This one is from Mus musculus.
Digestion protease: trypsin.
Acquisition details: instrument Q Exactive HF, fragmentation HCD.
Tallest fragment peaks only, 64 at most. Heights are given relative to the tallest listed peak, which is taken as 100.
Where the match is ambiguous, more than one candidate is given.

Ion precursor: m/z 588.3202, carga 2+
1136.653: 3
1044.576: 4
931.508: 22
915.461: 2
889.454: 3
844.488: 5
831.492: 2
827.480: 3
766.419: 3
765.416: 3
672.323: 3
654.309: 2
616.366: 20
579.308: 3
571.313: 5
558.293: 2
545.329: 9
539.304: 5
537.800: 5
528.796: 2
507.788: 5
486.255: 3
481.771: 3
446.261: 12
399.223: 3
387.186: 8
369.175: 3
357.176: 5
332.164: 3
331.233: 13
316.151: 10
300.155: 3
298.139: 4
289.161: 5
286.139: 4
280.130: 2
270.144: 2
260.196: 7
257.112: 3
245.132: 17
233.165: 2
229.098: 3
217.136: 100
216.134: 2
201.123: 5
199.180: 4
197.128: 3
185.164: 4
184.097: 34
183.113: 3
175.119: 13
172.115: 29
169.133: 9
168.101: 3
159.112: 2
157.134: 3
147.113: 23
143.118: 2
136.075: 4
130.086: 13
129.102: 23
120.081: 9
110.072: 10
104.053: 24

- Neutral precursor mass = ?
  M = (m/z − 1.00728) × 2 = 1174.626 Da.

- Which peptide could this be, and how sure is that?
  {"MLSK(+100.02)AVDALK": "99%"}

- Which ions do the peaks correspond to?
  M immonium = 104.053, y1-18 = 129.102, y1-17 = 130.086, y1 = 147.113, int(LS-18) = 183.113, int(LS) = 201.123, a2 = 217.136, b2 = 245.132, y2 = 260.196, int(AVD) = 286.139, int(SK(+100.02)-18) = 298.139, int(K(+100.02)A) = 300.155, int(SK(+100.02)) = 316.151, y3 = 331.233, b3 = 332.164, b6-17^2 = 357.176, int(SK(+100.02)A-18) = 369.175, int(SK(+100.02)A) = 387.186, int(K(+100.02)AV) = 399.223, y4 = 446.261, int(SK(+100.02)AV) = 486.255, y5 = 545.329, y6 = 616.366, y8 = 931.508

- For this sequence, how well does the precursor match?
  Calculated m/z 588.3207 implies an error of -0.8 ppm.

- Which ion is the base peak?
  m/z 217.136 is assigned as a2, that is, the first 2 residues (ML), charge 1+, minus CO.

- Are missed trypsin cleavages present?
  No site was missed.

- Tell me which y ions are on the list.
  y1, y2, y3, y4, y5, y6 and y8.